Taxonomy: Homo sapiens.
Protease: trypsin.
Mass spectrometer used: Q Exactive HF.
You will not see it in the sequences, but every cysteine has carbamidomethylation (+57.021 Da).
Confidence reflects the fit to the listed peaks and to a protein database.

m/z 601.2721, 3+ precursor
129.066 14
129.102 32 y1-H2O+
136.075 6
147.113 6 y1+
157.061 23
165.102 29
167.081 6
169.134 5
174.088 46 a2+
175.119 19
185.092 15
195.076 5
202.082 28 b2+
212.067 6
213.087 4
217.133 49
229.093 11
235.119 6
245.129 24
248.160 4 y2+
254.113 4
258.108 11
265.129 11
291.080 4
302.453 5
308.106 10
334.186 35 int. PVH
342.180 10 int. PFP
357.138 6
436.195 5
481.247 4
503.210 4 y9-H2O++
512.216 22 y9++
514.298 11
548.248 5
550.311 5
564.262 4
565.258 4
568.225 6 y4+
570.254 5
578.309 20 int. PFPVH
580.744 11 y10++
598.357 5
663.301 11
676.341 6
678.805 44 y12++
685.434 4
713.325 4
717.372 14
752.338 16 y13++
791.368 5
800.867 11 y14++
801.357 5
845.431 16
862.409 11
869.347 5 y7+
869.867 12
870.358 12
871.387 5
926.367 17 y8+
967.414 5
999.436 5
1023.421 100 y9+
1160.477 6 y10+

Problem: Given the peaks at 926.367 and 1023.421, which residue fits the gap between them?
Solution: Observed difference: 97.054. Matching residue: proline (P). Residue mass: 97.053.

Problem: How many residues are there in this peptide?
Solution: Residue count: 16.

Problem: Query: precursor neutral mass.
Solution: Multiplying (m/z − 1.00728) by 3 gives a neutral mass of 1800.794 Da.

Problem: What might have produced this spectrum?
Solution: NSPFPVHPGTAECCTK
Confidence: near certain
Alternatives: none in contention

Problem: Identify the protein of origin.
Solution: Vitamin D-binding protein (GC, P02774), residues 99 to 114.

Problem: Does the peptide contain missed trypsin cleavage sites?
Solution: No missed sites.

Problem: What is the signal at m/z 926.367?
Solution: You are looking at y8+ at m/z 926.367, which corresponds to the last 8 residues (GTAECCTK), charge 1+.

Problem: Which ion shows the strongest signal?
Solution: Peak at m/z 1023.421, assigned y9+: the last 9 residues (PGTAECCTK), charge 1+.